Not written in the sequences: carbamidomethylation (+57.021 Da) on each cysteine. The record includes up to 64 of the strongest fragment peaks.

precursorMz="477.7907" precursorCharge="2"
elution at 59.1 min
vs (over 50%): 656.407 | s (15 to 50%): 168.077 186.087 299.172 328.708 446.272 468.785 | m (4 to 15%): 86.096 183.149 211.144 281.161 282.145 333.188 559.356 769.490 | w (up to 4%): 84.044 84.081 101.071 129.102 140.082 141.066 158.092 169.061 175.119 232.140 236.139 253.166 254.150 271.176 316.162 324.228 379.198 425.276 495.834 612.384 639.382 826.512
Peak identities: y1 at 175.119, y2 at 232.140, y3 at 333.188, y4 at 446.272, y5 at 559.356, y6 at 656.407, y6²⁺ at 328.708, y7 at 769.490, y8 at 826.512, b2 at 186.087, b3 at 299.172, y3-NH3 at 316.162, y6-NH3 at 639.382, b2-H2O at 168.077, b2-NH3 at 169.061, b3-H2O at 281.161, b3-NH3 at 282.145, b4-NH3 at 379.198, a1 at 101.071, a2 at 158.092, a3 at 271.176, precursor-H2O²⁺ at 468.785, internal IP-CO at 183.149, internal IP at 211.144, internal IPL at 324.228, internal PLIT at 425.276, imm. Q-NH3 at 84.044, imm. L/I at 86.096
What it could be:
#1 QGIPLITGR (confidence 99%)
Molecular formula: C42H75N13O12 | Share of listed intensity explained: 95% | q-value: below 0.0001 | Source protein: Cytochrome b559 subunit alpha (psbE, P13554) | Protein positions: 61-69 | Precursor neutral mass: 953.567 Da | Residues the ladder does not order: none

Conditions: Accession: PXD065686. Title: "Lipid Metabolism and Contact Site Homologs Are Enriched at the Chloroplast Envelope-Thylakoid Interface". Derived from Lathyrus oleraceus. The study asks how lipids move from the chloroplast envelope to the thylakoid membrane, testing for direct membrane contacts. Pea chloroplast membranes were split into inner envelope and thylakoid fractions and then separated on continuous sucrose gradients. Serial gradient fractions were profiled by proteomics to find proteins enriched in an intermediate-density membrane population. The sample: material: chloroplast membrane fraction; extract: sucrose gradient membrane fraction, in-gel tryptic digest. Proteolysis: trypsin. Mass spectrometer: Orbitrap Eclipse.